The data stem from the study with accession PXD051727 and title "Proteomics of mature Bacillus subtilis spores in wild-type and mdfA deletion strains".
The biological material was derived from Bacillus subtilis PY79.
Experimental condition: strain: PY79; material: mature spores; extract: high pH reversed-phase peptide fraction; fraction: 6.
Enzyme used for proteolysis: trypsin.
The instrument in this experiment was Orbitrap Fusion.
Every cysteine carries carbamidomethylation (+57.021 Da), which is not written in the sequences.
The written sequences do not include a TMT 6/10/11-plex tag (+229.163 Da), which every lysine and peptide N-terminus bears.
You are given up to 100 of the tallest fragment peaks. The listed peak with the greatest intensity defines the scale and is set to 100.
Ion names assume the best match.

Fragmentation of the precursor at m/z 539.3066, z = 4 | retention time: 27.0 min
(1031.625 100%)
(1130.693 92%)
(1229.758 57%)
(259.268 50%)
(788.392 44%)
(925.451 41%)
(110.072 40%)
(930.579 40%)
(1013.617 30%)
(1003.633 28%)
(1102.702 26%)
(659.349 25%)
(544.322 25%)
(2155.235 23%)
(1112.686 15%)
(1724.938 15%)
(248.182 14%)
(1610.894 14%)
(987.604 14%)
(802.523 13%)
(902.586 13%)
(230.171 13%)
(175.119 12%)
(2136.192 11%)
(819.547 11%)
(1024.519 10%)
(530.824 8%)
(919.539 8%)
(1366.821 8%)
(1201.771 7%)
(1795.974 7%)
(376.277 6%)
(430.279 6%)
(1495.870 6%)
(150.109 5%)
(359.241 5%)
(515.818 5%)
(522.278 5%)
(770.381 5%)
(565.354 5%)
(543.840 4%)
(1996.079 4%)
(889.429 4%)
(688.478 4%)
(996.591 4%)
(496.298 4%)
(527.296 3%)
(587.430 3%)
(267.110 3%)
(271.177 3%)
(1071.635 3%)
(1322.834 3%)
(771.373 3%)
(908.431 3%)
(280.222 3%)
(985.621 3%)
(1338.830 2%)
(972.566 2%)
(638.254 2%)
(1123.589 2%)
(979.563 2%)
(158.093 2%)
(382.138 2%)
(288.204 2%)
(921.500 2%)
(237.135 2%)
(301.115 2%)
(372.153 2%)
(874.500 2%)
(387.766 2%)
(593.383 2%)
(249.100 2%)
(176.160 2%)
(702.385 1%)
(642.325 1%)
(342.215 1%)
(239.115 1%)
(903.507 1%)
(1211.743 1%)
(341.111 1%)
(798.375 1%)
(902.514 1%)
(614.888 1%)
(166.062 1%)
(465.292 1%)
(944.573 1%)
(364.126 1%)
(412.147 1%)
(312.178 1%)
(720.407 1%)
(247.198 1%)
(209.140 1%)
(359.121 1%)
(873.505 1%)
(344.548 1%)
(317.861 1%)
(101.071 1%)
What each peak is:
175.119	y1 +R
288.204	y2 +I
359.241	y3 +A
430.279	y4 +A
544.322	y5 +N
659.349	y6 +D
788.392	y7 +E
925.451	y8 +H
1024.519	y9 +V
1123.589	y10 +V
587.430	b1 +K
688.478	b2 +T
802.523	b3 +N
930.579	b4 +Q
1031.625	b5 +T
1130.693	b6 +V
1229.758	b7 +V
1366.821	b8 +H
1495.870	b9 +E
1610.894	b10 +D
1724.938	b11 +N
1795.974	b12 +A
158.093	y1-NH3
271.177	y2-NH3
342.215	y3-NH3
527.296	y5-NH3
642.325	y6-NH3
770.381	y7-H2O
771.373	y7-NH3
908.431	y8-NH3
1013.617	b5-H2O
1112.686	b6-H2O
902.586	a4
1003.633	a5
1102.702	a6
1201.771	a7
1338.830	a8
209.140	int VH-CO
237.135	int VH
239.115	int HE-CO
249.100	int HE-H2O
267.110	int HE
301.115	int DNA
341.111	int EDN-H2O
359.121	int EDN
364.126	int HED-H2O
372.153	int DNAA
382.138	int HED
101.071	imm Q
110.072	imm H
230.171	intact tag
Ranked matches:
1) KTNQTVVHEDNAAIR | secure, 99%
Modifications: only the fixed ones | Elemental formula: C86[13C]8H158N26[15N]2O29 | Monoisotopic mass: 2153.1959 Da | Error: +0.7 ppm | Matched intensity: 76% | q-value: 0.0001 | Protein's organism: Bacillus subtilis